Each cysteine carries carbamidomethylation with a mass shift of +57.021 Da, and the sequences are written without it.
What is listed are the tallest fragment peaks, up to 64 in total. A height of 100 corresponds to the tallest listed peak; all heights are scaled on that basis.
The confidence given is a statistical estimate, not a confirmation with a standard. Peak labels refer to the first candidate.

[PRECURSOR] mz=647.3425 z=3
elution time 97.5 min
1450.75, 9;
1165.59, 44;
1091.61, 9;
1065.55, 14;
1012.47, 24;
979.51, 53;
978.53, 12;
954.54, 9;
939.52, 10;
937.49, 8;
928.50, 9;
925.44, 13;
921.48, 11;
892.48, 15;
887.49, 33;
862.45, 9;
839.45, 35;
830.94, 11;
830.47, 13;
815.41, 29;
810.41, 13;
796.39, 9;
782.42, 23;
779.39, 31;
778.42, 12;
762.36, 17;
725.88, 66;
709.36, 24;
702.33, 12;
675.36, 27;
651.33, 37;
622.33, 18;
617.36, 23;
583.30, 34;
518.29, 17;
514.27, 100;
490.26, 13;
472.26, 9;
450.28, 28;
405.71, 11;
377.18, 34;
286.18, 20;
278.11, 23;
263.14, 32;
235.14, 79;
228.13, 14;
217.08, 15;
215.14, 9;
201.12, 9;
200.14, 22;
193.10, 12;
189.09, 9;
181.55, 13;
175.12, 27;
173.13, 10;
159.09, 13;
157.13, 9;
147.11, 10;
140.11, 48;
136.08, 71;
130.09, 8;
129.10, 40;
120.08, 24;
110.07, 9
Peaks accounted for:
y1	175.12
y5	514.27
y6	651.33
y7	779.39
y8	892.48
y9	979.51
y10	1165.59
y10++	583.30
y11++	675.36
y12	1450.75
y12++	725.88
y13++	782.42
y14++	839.45
b2	263.14
b3	377.18
y7-NH3	762.36
y14-NH3++	830.94
b4-H2O	472.26
a2	235.14
SI-CO internal	173.13
NI-CO internal	200.14
SI internal	201.12
IT internal	215.14
NI internal	228.13
YN internal	278.11
TK[Propionyl] internal	286.18
immonium H	110.07
immonium Y	136.08
immonium W	159.09
Candidate: VYNITK[Propionyl]WSIQHPGGQR [fairly high]
Formula: C88H134N26O24; Theoretical neutral mass: 1939.0064 Da; Error: -0.4 ppm; Cleavages seen: 11 of 15; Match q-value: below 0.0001; Source protein: Acyl-CoA 6-desaturase (FADS2, O95864); Organism: Homo sapiens; Precursor neutral mass: 1939.006 Da

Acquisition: The study covers Escherichia coli and Homo sapiens. Conditions of this sample: strain: A549; material: cells; treatment: 4% formaldehyde fixation; dose: 1 mM labeling reagent; time: 30 min labeling; medium: Ham's F-12K with 10% FBS. Proteolytic enzyme: trypsin. For these measurements the instrument was Orbitrap Eclipse and fragmentation was done by HCD.